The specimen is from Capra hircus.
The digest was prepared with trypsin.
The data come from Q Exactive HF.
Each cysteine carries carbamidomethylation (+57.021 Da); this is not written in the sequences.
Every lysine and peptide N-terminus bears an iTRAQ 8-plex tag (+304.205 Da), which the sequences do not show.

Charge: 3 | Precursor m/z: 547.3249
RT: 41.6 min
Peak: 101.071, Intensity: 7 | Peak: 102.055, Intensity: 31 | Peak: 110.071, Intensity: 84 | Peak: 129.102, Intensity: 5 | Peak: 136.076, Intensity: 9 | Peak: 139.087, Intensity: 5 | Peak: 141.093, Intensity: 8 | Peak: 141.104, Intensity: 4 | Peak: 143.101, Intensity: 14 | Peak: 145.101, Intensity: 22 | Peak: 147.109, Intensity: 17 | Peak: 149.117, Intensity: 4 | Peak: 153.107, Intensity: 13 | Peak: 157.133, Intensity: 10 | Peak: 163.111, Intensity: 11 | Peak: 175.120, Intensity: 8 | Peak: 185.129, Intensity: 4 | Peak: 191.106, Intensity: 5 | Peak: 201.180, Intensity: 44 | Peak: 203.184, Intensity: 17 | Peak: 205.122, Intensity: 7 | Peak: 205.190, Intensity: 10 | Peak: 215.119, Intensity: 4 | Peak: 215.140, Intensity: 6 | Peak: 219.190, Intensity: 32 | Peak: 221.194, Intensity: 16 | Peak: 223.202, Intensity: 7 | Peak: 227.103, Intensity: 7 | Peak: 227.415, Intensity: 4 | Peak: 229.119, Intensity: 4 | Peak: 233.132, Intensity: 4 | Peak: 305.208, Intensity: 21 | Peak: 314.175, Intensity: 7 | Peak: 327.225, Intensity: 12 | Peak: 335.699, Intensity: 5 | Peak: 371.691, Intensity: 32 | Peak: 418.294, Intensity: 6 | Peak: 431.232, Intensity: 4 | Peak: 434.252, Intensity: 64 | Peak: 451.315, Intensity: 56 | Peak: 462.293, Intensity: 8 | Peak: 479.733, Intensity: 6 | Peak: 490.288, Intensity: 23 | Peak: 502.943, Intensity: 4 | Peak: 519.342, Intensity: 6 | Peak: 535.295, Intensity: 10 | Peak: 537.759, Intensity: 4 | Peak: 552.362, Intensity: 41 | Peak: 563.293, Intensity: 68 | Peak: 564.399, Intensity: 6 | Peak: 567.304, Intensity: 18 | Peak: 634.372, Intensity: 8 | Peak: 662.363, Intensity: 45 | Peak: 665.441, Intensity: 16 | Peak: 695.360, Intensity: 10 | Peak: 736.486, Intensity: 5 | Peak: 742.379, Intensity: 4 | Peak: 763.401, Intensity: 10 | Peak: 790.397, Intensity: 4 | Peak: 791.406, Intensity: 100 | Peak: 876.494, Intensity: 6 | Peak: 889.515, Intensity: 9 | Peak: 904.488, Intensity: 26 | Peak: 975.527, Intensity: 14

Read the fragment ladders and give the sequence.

The precursor ion at m/z 547.3249 carries charge 3+, so its neutral mass is 1638.953 Da.

y ladder, starting at 19.018 for water plus a proton, read from the C-terminus:
y1 451.315: +432.297 = K(+304.21)
y2 552.362: +101.047 = T
y3 665.441: +113.079 = L/I
y4 736.486: +71.045 = A
MH+ exceeds the last y ion by 903.47, corresponding to an open gap

Start at 1.007 (a proton) and follow the b series from the N-terminus:
b1 434.252: +433.245 = E with the terminal +304.21
b2 563.293: +129.041 = E
b3 662.363: +99.070 = V
b4 791.406: +129.043 = E
b5 904.488: +113.082 = L/I
b6 975.527: +71.039 = A
From the final b ion to the whole peptide (MH+ minus water): 646.42 = an open gap

Result: EEVELALTK, 1638.965 Da (calculated). The steps do not tell L from I, so the letters chosen there are not shown by the ladders.

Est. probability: 99%
Matched peaks: 451.315 (y1), 552.362 (y2), 665.441 (y3), 736.486 (y4), 434.252 (b1), 563.293 (b2), 662.363 (b3), 791.406 (b4), 904.488 (b5), 975.527 (b6), 535.295 (a2), 634.372 (a3), 876.494 (a5), 157.133 (int LA-CO), 185.129 (int LA), 229.119 (int EV), 102.055 (Imm-E), 305.208 (whole tag)